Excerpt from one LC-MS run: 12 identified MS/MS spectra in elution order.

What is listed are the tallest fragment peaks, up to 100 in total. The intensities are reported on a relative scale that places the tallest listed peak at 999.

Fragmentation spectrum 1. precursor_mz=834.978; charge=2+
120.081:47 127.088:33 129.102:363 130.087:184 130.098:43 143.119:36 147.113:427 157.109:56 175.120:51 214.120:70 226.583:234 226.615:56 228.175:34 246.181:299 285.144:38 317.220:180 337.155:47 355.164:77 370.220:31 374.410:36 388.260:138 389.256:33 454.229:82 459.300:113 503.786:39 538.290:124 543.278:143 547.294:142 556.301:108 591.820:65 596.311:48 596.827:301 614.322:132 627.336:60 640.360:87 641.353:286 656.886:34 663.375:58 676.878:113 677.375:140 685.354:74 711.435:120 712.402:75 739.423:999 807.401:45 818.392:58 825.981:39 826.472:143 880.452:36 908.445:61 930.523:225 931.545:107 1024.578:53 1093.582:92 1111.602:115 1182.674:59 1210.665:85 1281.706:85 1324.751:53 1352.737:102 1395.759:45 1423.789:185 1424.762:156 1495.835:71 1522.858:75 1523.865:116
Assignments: 147.113: y1, 246.181: y2, 317.220: y3, 388.260: y4, 459.300: y5, 930.523: y10, 370.220: b3, 640.360: b6, 739.423: b7, 1024.578: b10, 1111.602: b11, 556.301: b11 2+, 1210.665: b12, 1281.706: b13, 641.353: b13 2+, 1352.737: b14, 676.878: b14 2+, 1423.789: b15, 712.402: b15 2+, 1522.858: b16, 129.102: y1-H2O, 130.087: y1-NH3, 228.175: y2-H2O, 1495.835: y16-NH3, 503.786: b10-H2O 2+, 1093.582: b11-H2O, 547.294: b11-H2O 2+, 596.827: b12-H2O 2+, 711.435: a7, 1182.674: a12, 1324.751: a14, 825.981: precursor-H2O 2+, 826.472: precursor-NH3 2+, 214.120: internal NV, 677.375: b14 2+ iso1, 1523.865: b16 iso1
Sequences that fit: {"RNVAQAVPSTSVAAAVK": 0.99}

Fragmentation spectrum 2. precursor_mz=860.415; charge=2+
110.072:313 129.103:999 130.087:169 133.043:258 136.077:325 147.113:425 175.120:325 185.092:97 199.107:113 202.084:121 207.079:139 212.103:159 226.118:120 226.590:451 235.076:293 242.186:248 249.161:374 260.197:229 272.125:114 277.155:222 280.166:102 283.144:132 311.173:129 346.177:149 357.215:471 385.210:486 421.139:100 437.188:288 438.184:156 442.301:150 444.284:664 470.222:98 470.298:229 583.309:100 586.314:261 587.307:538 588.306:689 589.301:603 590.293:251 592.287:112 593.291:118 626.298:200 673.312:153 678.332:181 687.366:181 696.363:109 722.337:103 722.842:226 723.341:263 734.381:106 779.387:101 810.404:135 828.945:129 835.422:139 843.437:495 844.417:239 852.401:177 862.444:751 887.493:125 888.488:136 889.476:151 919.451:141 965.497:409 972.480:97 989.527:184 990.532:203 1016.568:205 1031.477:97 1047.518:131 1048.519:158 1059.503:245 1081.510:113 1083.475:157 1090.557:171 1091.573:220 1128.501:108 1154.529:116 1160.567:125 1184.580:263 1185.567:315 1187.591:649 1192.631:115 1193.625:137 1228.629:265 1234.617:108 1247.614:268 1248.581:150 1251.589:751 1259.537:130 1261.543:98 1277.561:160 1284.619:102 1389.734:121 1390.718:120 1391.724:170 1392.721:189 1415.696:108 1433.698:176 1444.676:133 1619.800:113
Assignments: 147.113: y1, 260.197: y2, 444.284: y4, 919.451: y8, 1047.518: y9, 1184.580: y10, 722.337: y12 2+, 277.155: b2, 437.188: b3, 673.312: b5, 129.103: y1-H2O, 130.087: y1-NH3, 242.186: y2-H2O, 1259.537: b10-NH3, 249.161: a2, 110.072: Imm-H, 133.043: Imm-C(cam), 136.077: Imm-Y, 1048.519: y9 iso1
Sequences that fit: {"YIC(+57.02)VHQQESMPSLK": 0.99}
Likely co-fragmented peptide: M(+15.99)SGEC(+57.02)APNVSVSVSTSHTTISGGGSR (3+), giving 175.120: y1, 235.076: b2, 421.139: b4, 734.381: y8, 1160.567: y12, 1433.698: y15, 1619.800: y17

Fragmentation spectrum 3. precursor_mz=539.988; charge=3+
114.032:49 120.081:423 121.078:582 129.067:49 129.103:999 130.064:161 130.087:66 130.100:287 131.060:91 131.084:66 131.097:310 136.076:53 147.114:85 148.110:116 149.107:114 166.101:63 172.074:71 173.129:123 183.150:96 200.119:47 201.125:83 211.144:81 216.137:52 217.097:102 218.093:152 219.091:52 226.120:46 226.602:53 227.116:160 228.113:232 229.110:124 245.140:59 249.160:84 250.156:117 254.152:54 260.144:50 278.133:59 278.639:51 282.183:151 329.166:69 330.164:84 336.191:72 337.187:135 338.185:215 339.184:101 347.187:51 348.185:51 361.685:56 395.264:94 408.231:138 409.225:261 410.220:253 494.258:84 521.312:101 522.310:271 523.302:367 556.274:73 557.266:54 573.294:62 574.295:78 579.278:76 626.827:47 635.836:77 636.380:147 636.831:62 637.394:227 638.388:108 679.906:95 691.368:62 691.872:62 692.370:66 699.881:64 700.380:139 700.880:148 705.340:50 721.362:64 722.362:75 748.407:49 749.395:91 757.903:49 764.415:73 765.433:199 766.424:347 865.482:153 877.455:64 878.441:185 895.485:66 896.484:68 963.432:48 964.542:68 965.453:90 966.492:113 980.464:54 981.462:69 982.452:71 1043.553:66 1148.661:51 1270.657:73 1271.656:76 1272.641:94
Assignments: 147.114: y1, 494.258: y4, 766.424: y7, 865.482: y8, 964.542: y9, 1148.661: y11, 679.906: y13 2+, 260.144: b2, 129.103: y1-H2O, 130.087: y1-NH3, 216.137: y2-H2O, 691.368: y6-H2O, 692.370: y6-NH3, 748.407: y7-H2O, 749.395: y7-NH3, 339.184: b3-H2O, 523.302: b5-H2O, 636.380: b6-H2O, 136.076: Imm-Y
Sequences that fit: {"MKPLALVVGSKPYSK": 0.99}

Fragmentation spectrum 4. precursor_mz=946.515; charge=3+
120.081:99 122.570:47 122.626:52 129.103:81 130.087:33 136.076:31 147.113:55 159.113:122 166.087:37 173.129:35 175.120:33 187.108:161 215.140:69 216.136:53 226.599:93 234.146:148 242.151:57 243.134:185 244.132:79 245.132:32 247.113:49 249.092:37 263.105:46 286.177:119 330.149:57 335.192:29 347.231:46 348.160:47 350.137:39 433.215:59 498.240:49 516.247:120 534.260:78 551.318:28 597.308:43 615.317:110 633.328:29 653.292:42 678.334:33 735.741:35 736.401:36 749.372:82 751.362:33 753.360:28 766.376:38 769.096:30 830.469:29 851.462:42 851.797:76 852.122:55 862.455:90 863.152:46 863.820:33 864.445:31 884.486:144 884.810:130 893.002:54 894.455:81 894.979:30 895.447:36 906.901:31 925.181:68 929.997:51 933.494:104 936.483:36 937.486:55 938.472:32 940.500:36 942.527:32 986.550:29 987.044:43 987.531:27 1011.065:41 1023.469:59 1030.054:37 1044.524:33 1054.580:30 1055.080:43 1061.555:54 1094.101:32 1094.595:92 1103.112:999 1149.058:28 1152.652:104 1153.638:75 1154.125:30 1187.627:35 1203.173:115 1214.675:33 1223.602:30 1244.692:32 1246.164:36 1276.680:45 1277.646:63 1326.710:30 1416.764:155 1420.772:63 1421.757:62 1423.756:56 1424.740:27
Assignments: 147.113: y1, 234.146: y2, 347.231: y3, 1187.627: y12, 893.002: y18 2+, 942.527: y19 2+, 1011.065: y20 2+, 1054.580: y21 2+, 1103.112: y22 2+, 1152.652: y23 2+, 1203.173: y24 2+, 1276.680: y25 2+, 851.462: y25 3+, 187.108: b2, 286.177: b3, 433.215: b4, 534.260: b5, 633.328: b6, 1246.164: b25 2+, 129.103: y1-H2O, 130.087: y1-NH3, 216.136: y2-H2O, 1326.710: y13-NH3, 884.486: y18-NH3 2+, 1094.101: y22-H2O 2+, 1094.595: y22-NH3 2+, 1244.692: y25-CH4SO 2+, 516.247: b5-H2O, 615.317: b6-H2O, 597.308: b12-H2O 2+, 1030.054: b20-H2O 2+, 159.113: a2, 925.181: precursor-CH4SO 3+, 940.500: precursor-H2O 3+, 247.113: internal VM(+15.99), 249.092: internal M(+15.99)T, 330.149: internal VM(+15.99)T-H2O, 348.160: internal VM(+15.99)T, 851.797: y25 3+ iso1, 1055.080: y21 2+ iso1
Sequences that fit: {"SVVM(+15.99)TVPSHVASGLLRPLSESAANALSK": 0.90}

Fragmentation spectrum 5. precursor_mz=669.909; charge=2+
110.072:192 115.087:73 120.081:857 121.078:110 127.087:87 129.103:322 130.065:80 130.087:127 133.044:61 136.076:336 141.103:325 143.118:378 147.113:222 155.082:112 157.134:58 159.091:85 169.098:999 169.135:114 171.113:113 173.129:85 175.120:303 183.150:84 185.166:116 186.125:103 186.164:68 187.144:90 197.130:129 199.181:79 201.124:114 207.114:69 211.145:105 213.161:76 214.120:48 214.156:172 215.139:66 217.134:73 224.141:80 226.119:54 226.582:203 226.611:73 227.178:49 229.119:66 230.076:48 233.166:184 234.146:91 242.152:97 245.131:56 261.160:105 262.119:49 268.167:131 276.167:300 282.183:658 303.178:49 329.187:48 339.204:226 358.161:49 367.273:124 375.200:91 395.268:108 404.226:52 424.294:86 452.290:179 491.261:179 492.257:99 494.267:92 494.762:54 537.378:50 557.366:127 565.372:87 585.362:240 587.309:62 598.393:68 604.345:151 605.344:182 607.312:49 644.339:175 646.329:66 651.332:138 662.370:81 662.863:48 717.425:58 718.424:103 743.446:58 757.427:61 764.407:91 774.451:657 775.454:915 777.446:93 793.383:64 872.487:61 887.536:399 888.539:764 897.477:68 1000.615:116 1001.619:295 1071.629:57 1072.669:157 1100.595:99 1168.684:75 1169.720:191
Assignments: 175.120: y1, 303.178: y2, 404.226: y3, 491.261: y4, 604.345: y5, 717.425: y6, 774.451: y7, 887.536: y8, 1000.615: y9, 171.113: b2, 268.167: b3, 339.204: b4, 452.290: b5, 565.372: b6, 587.309: y5-NH3, 757.427: y7-NH3, 143.118: a2, 424.294: a5, 537.378: a6, 282.183: internal IPA, 395.268: internal IPAI
Sequences that fit: {"GIPAILGIISTQR": 0.99}

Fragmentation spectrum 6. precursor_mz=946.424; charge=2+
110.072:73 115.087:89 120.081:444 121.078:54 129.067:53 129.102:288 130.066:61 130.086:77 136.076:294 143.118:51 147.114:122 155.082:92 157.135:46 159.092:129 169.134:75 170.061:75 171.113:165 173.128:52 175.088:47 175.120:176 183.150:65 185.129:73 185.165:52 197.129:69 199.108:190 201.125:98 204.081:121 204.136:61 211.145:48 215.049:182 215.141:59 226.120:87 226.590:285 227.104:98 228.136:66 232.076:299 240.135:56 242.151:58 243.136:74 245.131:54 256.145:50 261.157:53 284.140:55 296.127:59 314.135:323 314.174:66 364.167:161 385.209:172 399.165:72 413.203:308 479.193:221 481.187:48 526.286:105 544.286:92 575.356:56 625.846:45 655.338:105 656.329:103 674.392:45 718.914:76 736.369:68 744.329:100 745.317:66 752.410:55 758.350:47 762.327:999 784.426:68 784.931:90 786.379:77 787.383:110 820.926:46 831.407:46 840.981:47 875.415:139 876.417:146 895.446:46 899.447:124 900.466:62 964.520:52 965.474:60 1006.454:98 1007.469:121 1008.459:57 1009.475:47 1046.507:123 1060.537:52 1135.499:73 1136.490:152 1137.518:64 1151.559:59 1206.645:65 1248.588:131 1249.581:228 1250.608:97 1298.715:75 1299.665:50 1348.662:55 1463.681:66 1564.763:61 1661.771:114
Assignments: 147.114: y1, 364.167: y3, 479.193: y4, 762.327: y6, 875.415: y7, 1006.454: y8, 1135.499: y9, 1248.588: y10, 232.076: b2, 129.102: y1-H2O, 130.086: y1-NH3, 204.081: a2, 296.127: internal PTD-H2O, 314.135: internal PTD, 399.165: internal PWD, 413.203: internal PTDV, 526.286: internal PTDVL, 159.092: Imm-W, 876.417: y7 iso1
Sequences that fit: {"AC(+57.02)PTDVLEMIPWDGC(+57.02)K": 0.99}

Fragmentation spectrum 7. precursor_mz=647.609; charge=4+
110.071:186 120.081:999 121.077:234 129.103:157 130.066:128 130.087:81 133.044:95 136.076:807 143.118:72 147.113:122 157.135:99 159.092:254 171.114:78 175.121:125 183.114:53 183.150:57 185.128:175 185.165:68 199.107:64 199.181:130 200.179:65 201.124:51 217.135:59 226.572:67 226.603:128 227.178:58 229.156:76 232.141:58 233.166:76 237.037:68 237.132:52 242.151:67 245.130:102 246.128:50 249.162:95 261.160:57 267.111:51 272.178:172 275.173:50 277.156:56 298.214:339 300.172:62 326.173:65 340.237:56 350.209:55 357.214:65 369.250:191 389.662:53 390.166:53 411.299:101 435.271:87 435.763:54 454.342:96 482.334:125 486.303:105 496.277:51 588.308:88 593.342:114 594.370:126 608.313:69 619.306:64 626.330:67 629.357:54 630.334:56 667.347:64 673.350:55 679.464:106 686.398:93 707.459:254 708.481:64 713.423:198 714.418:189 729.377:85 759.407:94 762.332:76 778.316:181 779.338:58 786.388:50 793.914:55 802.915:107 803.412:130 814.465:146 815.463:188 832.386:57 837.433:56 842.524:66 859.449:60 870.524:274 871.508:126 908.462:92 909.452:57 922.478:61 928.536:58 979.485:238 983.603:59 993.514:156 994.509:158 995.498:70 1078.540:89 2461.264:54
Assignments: 175.121: y1, 435.271: y3, 593.342: y5, 908.462: y8, 979.485: y9, 1078.540: y10, 608.313: y11 2+, 729.377: y13 2+, 802.915: y14 2+, 859.449: y15 2+, 227.178: b2, 594.370: b6, 707.459: b7, 870.524: b8, 435.763: b8 2+, 983.603: b9, 793.914: y14-H2O 2+, 199.181: a2, 679.464: a7, 842.524: a8, 242.151: internal VAA, 110.071: Imm-H, 120.081: Imm-F, 136.076: Imm-Y, 803.412: y14 2+ iso1
Sequences that fit: {"ILRPGGIYIFIEHVAAEDGTFLR": 0.99}

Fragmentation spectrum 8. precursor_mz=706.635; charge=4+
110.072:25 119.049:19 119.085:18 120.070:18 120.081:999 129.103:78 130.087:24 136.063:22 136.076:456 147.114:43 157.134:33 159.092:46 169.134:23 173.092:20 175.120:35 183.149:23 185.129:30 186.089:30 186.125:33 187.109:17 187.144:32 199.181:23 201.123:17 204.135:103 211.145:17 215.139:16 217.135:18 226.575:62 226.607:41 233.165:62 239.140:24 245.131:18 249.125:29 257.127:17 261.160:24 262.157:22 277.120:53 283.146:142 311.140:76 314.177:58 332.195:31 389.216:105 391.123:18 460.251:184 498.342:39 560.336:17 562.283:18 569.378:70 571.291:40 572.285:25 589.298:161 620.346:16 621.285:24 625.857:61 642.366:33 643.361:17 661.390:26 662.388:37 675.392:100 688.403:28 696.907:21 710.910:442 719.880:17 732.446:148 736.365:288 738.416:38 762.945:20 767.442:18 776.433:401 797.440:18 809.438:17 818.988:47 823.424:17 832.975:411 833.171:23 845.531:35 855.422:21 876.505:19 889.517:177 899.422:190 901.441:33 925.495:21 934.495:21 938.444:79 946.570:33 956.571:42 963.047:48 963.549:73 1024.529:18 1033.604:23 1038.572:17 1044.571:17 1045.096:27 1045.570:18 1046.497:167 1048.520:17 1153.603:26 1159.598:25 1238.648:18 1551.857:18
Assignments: 147.114: y1, 204.135: y2, 332.195: y3, 389.216: y4, 460.251: y5, 589.298: y6, 736.365: y7, 899.422: y8, 1046.497: y9, 185.129: b2, 560.336: b10 2+, 625.857: b11 2+, 675.392: b12 2+, 710.910: b13 2+, 1551.857: b14, 776.433: b14 2+, 832.975: b15 2+, 889.517: b16 2+, 963.047: b17 2+, 642.366: b17 3+, 1044.571: b18 2+, 129.103: y1-H2O, 130.087: y1-NH3, 186.125: y2-H2O, 187.109: y2-NH3, 571.291: y6-H2O, 157.134: a2, 186.089: internal GQ, 233.165: internal IF-CO, 245.131: internal ML, 249.125: internal FE-CO, 257.127: internal AGQ, 261.160: internal IF, 277.120: internal FE, 283.146: internal FY-CO, 311.140: internal FY, 110.072: Imm-H, 120.081: Imm-F, 136.076: Imm-Y, 963.549: b17 2+ iso1
Sequences that fit: {"LAEIKHSRLAMVAMLIFYFEAGQGK": 0.99}

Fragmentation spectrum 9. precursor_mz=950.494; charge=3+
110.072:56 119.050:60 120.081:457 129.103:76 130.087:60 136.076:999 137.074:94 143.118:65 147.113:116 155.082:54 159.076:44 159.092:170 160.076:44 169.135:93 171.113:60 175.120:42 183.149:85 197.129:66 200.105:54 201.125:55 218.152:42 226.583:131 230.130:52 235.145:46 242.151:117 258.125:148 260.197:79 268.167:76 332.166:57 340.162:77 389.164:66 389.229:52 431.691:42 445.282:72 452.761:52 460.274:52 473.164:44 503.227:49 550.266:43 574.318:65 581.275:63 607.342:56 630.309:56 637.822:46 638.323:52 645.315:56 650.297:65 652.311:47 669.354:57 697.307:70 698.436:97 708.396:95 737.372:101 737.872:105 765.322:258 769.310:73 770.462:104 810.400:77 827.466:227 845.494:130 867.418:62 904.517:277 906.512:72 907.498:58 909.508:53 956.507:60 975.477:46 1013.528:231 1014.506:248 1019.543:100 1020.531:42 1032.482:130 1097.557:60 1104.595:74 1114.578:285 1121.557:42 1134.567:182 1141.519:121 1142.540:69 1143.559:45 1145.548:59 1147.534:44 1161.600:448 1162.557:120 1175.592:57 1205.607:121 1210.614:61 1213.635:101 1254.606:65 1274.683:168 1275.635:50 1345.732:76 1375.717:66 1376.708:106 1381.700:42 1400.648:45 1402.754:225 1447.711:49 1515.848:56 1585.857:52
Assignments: 147.113: y1, 218.152: y2, 445.282: y4, 574.318: y5, 827.466: y8, 956.507: y9, 1013.528: y10, 1114.578: y11, 1213.635: y12, 1376.708: y13, 1020.531: y19 2+, 332.166: b3, 550.266: b5, 697.307: b6, 810.400: b7, 867.418: b8, 129.103: y1-H2O, 130.087: y1-NH3, 201.125: y2-NH3, 1097.557: y11-NH3, 268.167: b3-CH4SO, 120.081: Imm-F, 136.076: Imm-Y
Sequences that fit: {"LAM(+15.99)FAM(+15.99)LGFFIQAYVTGEGPVENLAK": 0.90}

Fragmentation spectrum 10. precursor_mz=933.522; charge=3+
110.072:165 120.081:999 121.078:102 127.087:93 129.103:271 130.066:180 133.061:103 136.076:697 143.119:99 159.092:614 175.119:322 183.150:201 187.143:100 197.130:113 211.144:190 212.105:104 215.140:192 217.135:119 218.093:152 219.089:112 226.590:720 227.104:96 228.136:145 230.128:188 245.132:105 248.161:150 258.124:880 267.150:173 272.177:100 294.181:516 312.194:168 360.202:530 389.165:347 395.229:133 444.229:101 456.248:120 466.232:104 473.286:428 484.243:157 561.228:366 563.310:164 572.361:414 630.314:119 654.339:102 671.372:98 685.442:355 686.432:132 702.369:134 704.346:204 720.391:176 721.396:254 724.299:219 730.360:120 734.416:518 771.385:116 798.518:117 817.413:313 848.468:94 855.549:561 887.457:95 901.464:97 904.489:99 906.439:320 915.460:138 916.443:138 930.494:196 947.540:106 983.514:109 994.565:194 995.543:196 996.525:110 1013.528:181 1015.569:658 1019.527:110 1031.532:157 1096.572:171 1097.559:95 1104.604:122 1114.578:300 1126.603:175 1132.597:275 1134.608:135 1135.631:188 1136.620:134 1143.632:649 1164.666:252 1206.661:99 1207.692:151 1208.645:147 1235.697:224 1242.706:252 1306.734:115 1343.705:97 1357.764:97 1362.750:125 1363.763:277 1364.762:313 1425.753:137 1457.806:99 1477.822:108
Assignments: 175.119: y1, 360.202: y3, 473.286: y4, 572.361: y5, 685.442: y6, 798.518: y7, 855.549: y8, 1015.569: y9, 1143.632: y10, 1242.706: y11, 484.243: b5, 654.339: b7, 817.413: b8, 930.494: b9, 1031.532: b10, 1132.597: b11, 456.248: y4-NH3, 1126.603: y10-NH3, 720.391: y13-NH3 2+, 466.232: b5-H2O, 1013.528: b10-H2O, 1114.578: b11-H2O, 1425.753: b14-H2O, 1104.604: a11, 294.181: internal TPI-H2O, 312.194: internal TPI, 444.229: internal C(+57.02)GLI, 136.076: Imm-Y
Sequences that fit: {"ISGPEIGYITTPITLVQC(+57.02)GLIVLGQR": 0.99}

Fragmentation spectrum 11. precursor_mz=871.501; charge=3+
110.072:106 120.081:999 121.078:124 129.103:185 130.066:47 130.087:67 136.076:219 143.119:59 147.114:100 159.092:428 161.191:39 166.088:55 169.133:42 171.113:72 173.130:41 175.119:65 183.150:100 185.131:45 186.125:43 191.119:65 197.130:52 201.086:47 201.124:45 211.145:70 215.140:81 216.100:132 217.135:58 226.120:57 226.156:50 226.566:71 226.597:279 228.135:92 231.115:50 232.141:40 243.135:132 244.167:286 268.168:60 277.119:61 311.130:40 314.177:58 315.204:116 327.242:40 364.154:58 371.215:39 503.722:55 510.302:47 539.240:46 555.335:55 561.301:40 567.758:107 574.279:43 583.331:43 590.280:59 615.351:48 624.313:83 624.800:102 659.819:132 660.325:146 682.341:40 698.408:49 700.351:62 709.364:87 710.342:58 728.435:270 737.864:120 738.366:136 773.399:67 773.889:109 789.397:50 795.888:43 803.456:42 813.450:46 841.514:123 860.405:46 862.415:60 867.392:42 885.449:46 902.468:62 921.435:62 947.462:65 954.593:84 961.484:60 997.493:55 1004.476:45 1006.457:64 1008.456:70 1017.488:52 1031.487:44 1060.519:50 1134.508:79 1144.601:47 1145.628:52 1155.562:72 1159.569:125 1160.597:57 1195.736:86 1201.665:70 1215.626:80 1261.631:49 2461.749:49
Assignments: 147.114: y1, 244.167: y2, 315.204: y3, 728.435: y8, 841.514: y9, 954.593: y10, 1195.736: y13, 1006.457: b9, 1134.508: b11, 129.103: y1-H2O, 130.087: y1-NH3, 226.156: y2-H2O
Sequences that fit: {"M(+15.99)QSLTSNEVAGLAVGALLLGATIAAPK": 0.90}

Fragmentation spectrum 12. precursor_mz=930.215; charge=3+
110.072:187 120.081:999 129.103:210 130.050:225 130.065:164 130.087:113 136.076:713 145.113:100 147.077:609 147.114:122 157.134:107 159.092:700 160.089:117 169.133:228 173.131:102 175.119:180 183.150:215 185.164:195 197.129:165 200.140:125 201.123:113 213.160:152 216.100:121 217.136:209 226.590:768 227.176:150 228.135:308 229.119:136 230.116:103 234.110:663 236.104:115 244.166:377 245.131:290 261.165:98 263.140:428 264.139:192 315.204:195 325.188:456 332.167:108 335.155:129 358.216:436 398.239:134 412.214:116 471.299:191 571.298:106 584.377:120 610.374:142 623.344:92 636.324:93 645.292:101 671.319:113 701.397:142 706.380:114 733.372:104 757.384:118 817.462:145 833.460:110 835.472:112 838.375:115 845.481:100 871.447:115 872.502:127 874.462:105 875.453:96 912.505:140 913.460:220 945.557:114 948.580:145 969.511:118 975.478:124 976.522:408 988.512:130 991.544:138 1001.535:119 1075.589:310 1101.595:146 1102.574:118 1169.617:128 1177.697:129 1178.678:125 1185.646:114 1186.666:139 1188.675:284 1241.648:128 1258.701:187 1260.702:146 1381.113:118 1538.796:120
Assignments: 147.114: y1, 244.166: y2, 315.204: y3, 976.522: y9, 1075.589: y10, 1188.675: y11, 213.160: b2, 398.239: b5, 948.580: b11, 1177.697: b14, 129.103: y1-H2O, 130.087: y1-NH3, 912.505: y18-NH3 2+, 185.164: a2, 228.135: internal IGG, 325.188: internal PVQ, 120.081: Imm-F, 159.092: Imm-W
Sequences that fit: {"VIGGAIGGPLIAASPVQVIVGSFIWAAPK": 0.90}

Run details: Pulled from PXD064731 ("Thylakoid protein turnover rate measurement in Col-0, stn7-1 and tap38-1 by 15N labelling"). Species: Arabidopsis thaliana. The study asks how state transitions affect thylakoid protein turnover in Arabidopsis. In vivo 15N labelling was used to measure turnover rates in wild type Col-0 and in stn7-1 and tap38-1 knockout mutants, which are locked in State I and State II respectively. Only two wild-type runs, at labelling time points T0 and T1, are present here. The sample: strain: Col-0; genotype: wild type; treatment: 15N metabolic labelling. Peptides were generated by digestion with trypsin. Instrument: Orbitrap Exploris 240, HCD.